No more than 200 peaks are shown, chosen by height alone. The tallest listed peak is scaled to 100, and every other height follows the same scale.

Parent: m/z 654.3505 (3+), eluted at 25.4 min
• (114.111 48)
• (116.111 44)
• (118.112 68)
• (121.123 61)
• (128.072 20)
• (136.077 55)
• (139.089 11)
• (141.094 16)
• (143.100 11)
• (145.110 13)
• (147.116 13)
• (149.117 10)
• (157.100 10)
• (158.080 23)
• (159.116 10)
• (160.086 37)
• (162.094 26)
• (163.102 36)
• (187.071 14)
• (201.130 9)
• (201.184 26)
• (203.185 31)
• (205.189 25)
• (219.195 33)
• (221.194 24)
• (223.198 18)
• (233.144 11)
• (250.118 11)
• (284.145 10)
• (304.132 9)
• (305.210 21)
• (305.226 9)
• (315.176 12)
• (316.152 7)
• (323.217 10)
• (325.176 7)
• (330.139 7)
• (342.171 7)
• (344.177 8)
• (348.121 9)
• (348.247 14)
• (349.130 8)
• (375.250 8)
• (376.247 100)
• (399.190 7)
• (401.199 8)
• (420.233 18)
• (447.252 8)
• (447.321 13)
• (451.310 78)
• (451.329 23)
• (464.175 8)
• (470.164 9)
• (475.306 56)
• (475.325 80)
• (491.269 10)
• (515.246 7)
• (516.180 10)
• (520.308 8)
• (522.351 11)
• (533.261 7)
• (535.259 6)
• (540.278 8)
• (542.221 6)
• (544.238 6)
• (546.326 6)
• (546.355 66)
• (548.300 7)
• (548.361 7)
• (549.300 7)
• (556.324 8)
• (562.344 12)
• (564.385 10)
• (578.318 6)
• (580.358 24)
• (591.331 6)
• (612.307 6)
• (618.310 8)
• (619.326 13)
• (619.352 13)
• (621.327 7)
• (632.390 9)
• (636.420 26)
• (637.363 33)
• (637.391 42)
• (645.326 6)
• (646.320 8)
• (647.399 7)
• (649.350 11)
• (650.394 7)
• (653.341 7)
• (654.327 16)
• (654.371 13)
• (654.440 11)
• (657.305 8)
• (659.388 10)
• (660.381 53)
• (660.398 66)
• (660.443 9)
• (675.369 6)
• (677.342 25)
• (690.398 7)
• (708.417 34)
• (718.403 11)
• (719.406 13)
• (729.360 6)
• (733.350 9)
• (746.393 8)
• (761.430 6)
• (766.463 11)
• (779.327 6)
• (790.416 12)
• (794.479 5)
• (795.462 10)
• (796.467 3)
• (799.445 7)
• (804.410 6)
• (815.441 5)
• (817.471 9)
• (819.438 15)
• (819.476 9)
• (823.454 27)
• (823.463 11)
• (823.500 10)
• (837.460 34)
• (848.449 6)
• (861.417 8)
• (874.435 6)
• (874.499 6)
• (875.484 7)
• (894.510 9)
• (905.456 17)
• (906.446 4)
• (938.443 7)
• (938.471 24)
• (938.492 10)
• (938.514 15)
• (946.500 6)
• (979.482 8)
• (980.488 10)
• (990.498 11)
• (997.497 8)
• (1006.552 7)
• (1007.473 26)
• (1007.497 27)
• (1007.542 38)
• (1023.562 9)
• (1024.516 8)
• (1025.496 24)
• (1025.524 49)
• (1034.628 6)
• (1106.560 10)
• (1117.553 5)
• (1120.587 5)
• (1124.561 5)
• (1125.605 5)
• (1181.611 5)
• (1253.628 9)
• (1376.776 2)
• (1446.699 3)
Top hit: [+304.2054]-AVANYDSVEAGEK[+304.2054]
Match probability: 99%
Mods: an iTRAQ 8-plex tag on the N-terminus and an iTRAQ 8-plex tag on K13
Molecular formula: C71[13C]14H137N21[15N]2O29
Theoretical neutral mass: 1960.0363 Da
Mass error: -3.4 ppm
Explained intensity: 37%
Protein match: Hydroxysteroid 17-beta dehydrogenase 4 (HSD17B4, A0ABI7YI61)
Location: 98-110
Protein's organism: Felis catus
Precursor neutral mass: 1960.030 Da
Order not fixed by the main ion series: none
Labelled peaks: 114.111 (reporter); 116.111 (reporter); 118.112 (reporter); 136.077 (imm Y); 305.210 (intact tag); 316.152 (internal-SVE); 376.247 (b1); 447.321 (a2); 451.310 (y1); 464.175 (internal-ANYD); 475.325 (b2); 546.355 (b3); 562.344 (y2-H2O); 580.358 (y2); 637.391 (y3); 660.398 (b4); 690.398 (y4-H2O); 708.417 (y4); 795.462 (a5); 796.467 (a5 13C); 819.438 (y5-H2O); 823.463 (b5); 837.460 (y5); 938.492 (b6); 1006.552 (y7-NH3); 1007.497 (b7-H2O); 1023.562 (y7); 1025.524 (b7); 1106.560 (b8-H2O); 1120.587 (y8-H2O); 1253.628 (b9)

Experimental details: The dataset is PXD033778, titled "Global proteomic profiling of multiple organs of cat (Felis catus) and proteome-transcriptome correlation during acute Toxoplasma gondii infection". The sample comes from Felis catus. Sample details: time: 7 days post-infection. The protease here was trypsin. Tandem mass spectra were obtained on TripleTOF 5600.